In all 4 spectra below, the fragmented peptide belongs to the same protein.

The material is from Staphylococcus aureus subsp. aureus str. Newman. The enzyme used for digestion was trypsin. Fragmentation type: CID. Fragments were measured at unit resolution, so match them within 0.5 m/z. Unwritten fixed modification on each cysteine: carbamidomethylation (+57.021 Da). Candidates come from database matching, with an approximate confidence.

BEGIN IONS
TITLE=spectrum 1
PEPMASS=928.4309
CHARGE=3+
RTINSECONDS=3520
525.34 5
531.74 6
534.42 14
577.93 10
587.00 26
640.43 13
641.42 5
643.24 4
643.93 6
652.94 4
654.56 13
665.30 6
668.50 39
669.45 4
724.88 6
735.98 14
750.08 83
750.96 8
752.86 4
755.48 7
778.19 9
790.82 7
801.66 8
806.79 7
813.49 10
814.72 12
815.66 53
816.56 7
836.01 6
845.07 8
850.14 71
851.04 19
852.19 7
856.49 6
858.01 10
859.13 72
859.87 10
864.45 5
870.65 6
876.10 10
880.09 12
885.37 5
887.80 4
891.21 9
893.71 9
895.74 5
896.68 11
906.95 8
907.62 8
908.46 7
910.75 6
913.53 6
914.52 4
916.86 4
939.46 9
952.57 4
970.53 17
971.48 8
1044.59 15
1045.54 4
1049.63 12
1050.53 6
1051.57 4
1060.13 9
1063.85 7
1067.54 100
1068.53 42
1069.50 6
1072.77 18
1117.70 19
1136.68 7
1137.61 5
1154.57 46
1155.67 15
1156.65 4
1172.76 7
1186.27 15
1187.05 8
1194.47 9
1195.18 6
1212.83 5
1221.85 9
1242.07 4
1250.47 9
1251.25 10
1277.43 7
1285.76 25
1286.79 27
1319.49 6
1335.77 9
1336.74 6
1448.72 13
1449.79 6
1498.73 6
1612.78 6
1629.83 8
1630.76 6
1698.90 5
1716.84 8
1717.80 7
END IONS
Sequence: LVEAHDIEHQYYMSPGGTDGGEIHK
ID confidence: 99%
What each peak is:
y11++ 534.42
y12++ 577.93
b10++ 587.00
y6 640.43
y6 13C 641.42
b6 665.30
b11++ 668.50
y14++ 724.88
b12++ 750.08
y7 755.48
b13++ 815.66
b14-H2O++ 850.14
y8 856.49
y23+++ 858.01
b14++ 859.13
y16++ 870.65
b24+++ 880.09
b15++ or b8 907.62
y9 913.53
y9 13C 914.52
y10-H2O 952.57
y10 970.53
y10 13C 971.48
b9 1044.59
b9 13C 1045.54
y11-H2O 1049.63
y19++ 1060.13
y11 1067.54
y11 13C 1068.53
b19++ 1072.77
y20++ 1117.70
y12 1154.57
y12 13C 1155.67
b10 1172.76
y21++ 1186.27
b22++ 1194.47
y22++ 1221.85
b23++ 1250.47
y13 1285.76
y24++ or b11 1335.77
y14 1448.72
y14 13C 1449.79
b12 1498.73
b13-NH3 1612.78
b13 1629.83
b13 13C 1630.76
b14 1716.84
b14 13C 1717.80

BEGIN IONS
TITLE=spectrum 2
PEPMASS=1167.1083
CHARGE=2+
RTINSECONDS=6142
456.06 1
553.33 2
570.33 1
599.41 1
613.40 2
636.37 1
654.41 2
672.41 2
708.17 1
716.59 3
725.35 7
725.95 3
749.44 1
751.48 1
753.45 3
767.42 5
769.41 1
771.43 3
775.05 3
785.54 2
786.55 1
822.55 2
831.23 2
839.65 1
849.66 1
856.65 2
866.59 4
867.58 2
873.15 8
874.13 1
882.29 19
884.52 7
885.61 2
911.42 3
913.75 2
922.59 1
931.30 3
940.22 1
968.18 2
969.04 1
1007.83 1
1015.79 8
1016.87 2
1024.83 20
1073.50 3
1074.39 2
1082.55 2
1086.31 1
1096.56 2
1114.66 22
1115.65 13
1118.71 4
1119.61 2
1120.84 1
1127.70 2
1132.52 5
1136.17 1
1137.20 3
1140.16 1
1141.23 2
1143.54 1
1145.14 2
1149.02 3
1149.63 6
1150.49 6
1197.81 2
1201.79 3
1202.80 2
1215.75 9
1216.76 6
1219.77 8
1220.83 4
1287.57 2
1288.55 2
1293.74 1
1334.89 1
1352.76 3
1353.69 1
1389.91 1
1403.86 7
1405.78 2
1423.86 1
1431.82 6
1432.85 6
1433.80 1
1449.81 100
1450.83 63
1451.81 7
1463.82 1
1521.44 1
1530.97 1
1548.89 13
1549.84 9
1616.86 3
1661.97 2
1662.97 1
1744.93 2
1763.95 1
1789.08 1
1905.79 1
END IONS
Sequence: GIDIGDTIVPHTPFTQLSEHR
ID confidence: 90%
What each peak is:
y12-H2O++ 716.59
y12++ 725.35
b8-H2O 767.42
y13++ 775.05
b8 785.54
b8 13C 786.55
y14-H2O++ 822.55
a9 856.65
b9-H2O 866.59
b9-H2O 13C 867.58
y15-H2O++ 873.15
y15++ 882.29
b9 884.52
b9 13C 885.61
y17++ 968.18
y18-H2O++ 1015.79
y18++ 1024.83
y9 1114.66
y9 13C 1115.65
b11 1118.71
b11 13C 1119.61
b12-H2O 1201.79
b12-H2O 13C 1202.80
y10 1215.75
y10 13C 1216.76
b12 1219.77
b12 13C 1220.83
y11 1352.76
y11 13C 1353.69
y12-H2O 1431.82
y12 1449.81
y12 13C 1450.83
y13 1548.89
y13 13C 1549.84

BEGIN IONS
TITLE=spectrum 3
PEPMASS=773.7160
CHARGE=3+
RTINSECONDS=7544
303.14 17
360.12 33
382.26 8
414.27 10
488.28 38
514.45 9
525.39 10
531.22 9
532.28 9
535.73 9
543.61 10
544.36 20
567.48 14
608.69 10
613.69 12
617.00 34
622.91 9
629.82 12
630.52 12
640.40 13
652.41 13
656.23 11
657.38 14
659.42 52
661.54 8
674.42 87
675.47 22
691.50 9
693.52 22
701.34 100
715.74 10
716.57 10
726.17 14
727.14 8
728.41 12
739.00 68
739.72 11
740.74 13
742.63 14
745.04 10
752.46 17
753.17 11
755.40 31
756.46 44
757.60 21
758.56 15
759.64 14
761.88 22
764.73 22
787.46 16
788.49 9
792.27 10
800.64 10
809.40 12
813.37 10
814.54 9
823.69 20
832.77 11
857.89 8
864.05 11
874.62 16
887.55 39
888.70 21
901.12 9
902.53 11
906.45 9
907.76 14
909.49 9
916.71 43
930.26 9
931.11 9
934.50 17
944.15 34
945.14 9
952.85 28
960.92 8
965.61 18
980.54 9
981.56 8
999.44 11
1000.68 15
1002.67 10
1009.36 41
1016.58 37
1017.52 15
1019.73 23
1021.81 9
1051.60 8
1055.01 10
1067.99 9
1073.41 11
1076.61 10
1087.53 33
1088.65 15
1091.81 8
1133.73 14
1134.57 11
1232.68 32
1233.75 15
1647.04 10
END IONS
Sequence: NGMIQFTNLGGVANDIWQGQR
ID confidence: 99%
What each peak is:
b3 or y2 303.14
y3 360.12
y4 488.28
b5 544.36
b11++ 567.48
b12++ 617.00
b13++ 652.41
y5-NH3 657.38
y5 674.42
y5 13C 675.47
b6 691.50
y14-H2O++ 755.40
y14++ 764.73
y6 787.46
y6 13C 788.49
b16++ 823.69
y7 902.53
b8 906.45
b17++ 916.71
y17++ 952.85
b18++ 980.54
y18++ or b19++ 1009.36
y8 1016.58
y8 13C 1017.52
b10 1076.61
y9 1087.53
y9 13C 1088.65
b12 1232.68
b12 13C 1233.75

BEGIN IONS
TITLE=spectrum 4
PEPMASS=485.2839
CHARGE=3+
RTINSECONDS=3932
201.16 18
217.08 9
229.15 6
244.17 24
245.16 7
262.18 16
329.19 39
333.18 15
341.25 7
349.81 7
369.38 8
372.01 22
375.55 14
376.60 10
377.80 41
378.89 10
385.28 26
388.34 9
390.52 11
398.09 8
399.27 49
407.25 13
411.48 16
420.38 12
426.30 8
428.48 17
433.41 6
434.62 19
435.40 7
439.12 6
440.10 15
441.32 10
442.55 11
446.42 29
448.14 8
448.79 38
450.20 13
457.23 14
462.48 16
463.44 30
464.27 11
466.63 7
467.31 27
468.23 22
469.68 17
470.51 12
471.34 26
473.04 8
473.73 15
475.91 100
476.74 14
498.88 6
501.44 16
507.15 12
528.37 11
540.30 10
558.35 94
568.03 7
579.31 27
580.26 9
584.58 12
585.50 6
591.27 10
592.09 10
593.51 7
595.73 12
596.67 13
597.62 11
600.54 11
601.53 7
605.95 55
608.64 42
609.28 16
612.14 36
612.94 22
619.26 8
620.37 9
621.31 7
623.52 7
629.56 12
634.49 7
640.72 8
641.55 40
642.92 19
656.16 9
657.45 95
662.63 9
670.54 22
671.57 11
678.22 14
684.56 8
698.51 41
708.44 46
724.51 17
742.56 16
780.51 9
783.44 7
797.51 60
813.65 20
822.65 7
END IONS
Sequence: NGDKIIGVVSNIPK
ID confidence: 99%
What each peak is:
y2 244.17
b7++ 349.81
b8++ 399.27
y8++ 407.25
b9++ 448.79
y4 471.34
b5 528.37
y5 558.35
y11++ 584.58
b12++ 605.95
b6 641.55
y6 657.45
y13++ 670.54
b7 698.51
b8 797.51

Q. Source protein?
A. Glutamyl-aminopeptidase (NWMN_1638, A0A0H3KH34).

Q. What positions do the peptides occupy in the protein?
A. NGMIQFTNLGGVANDIWQGQR (84-104), NGDKIIGVVSNIPK (111-124), GIDIGDTIVPHTPFTQLSEHR (155-175), LVEAHDIEHQYYMSPGGTDGGEIHK (280-304).

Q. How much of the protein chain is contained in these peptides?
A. 23% (81 of 358 residues).